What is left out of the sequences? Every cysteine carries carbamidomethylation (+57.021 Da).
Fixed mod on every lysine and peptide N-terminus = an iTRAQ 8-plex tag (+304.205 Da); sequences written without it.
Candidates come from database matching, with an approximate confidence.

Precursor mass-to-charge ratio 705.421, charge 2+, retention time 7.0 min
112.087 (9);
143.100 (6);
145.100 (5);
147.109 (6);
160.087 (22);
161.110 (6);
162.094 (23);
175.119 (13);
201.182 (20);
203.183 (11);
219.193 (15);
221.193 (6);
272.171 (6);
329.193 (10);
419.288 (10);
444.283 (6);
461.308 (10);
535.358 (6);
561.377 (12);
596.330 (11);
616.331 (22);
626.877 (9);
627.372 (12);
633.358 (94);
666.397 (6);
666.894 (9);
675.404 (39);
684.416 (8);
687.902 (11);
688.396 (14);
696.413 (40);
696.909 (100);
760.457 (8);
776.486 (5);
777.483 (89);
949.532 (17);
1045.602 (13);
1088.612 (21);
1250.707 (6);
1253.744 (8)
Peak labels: no assignments
Proposed sequence: no peptide assigned
Observed mass: 1408.827 Da

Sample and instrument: Biological source: Homo sapiens. Sample details: material: uterosacral ligament connective tissue. Cleaved with trypsin. Tandem mass spectra were obtained on Q Exactive.